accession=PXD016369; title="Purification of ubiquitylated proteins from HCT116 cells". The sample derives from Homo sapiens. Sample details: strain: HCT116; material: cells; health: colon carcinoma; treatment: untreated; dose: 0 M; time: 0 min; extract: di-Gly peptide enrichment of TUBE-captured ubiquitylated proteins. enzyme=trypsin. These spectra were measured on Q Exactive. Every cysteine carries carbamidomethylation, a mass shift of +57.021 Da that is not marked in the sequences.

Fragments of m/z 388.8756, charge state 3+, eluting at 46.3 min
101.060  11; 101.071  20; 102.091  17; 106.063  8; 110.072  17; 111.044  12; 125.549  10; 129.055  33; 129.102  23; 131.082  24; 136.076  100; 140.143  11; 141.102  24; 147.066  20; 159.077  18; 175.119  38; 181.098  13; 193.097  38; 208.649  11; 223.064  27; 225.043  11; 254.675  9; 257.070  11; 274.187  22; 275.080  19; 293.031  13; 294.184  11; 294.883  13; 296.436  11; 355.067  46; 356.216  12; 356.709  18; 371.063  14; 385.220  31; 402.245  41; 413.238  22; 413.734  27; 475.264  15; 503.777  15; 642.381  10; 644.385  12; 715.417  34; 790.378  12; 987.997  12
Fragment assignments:
ion	m/z
y1	175.119
y2	274.187
y3	402.245
y4	644.385
y5	715.417
y7(2+)	503.777
b2	159.077
y3-NH3	385.220
y6-NH3(2+)	413.734
a2	131.082
Imm-Q	101.071
Imm-Y	136.076
Candidate sequences:
1) TGYQAK[GG]QVR | near certain
Precursor error: +0.2 ppm
Explained intensity: 42%
From protein: Fatty acid synthase (FASN, P49327)
Protein positions: 1922-1930
Protein's organism: Homo sapiens
Observed mass: 1163.605 Da